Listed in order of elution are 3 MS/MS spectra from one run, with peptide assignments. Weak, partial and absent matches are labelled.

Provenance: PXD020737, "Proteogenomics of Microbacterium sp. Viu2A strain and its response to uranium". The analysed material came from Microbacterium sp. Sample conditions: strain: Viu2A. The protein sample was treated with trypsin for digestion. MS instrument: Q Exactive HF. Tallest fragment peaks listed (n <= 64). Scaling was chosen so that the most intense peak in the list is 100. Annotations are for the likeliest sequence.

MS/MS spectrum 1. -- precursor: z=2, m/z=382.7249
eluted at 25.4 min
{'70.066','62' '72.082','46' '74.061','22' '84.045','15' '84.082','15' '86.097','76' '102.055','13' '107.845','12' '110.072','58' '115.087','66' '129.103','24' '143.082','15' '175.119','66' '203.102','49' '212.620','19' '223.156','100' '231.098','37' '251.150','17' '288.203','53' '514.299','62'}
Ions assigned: 84.082 = imm K-NH3, 86.097 = imm L/I, 175.119 = y1+
Candidates:
* KFLSGGR	very low
Observed mass: 763.435 Da

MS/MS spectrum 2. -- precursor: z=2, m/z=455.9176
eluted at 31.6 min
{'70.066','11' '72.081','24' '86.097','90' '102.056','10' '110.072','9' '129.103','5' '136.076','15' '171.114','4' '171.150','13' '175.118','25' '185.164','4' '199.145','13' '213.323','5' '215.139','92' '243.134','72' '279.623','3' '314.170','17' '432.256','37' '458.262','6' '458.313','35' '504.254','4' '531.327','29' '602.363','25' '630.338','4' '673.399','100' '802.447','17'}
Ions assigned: none
Candidates: no reliable match
Observed mass: 909.821 Da

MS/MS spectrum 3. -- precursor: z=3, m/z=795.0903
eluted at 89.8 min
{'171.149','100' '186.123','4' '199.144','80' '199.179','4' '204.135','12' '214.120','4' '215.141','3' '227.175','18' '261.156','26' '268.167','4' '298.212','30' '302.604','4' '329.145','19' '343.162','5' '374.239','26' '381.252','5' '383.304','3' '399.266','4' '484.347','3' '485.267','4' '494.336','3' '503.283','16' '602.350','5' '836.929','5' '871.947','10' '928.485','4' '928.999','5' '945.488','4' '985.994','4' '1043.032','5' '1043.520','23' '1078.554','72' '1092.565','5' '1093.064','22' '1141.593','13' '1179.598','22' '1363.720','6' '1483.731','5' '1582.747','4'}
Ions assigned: none
Candidates: unassigned
Observed mass: 2382.249 Da